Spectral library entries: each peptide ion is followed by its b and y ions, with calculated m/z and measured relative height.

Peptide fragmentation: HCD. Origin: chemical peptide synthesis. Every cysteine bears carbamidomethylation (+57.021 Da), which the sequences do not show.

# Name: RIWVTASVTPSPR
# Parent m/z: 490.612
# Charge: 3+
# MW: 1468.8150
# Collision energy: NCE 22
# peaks
175.119(40) <y1>
228.632(165) <y4^2>
272.172(17) <y2>
279.156(162) <y5^2>
328.698(53) <b5^2>
359.204(22) <y3>
364.216(20) <b6^2>
372.206(15) <y7^2>
407.725(100) <y8^2>
407.732(100) <b7^2>
456.257(999) <y4>
457.266(207) <b8^2>
507.783(344) <y10^2>
507.790(344) <b9^2>
555.340(94) <b4>
557.304(588) <y5>
599.833(23) <b11^2>
656.373(163) <y6>
656.388(163) <b5>
727.425(142) <b6>
743.405(115) <y7>
814.442(227) <y8>
814.457(227) <b7>
913.525(176) <b8>
915.489(27) <y9>
1014.558(52) <y10>
1014.573(52) <b9>

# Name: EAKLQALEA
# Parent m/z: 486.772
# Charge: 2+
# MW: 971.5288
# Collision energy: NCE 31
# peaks
201.087(999) <b2>
219.098(125) <y2>
321.184(22) <b6^2>
329.182(30) <b3>
332.182(25) <y3>
403.219(19) <y4>
442.266(73) <b4>
570.325(67) <b5>
641.362(367) <b6>
754.446(160) <b7>
772.456(54) <y7>
883.488(22) <b8>

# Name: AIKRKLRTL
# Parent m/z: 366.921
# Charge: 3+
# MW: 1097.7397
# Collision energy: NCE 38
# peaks
132.102(38) <y1>
185.128(23) <b2>
233.150(45) <y2>
389.251(80) <y3>
393.769(100) <y6^2>
457.817(999) <y7^2>
469.325(8) <b4>
502.335(104) <y4>
514.359(265) <y8^2>
630.430(245) <y5>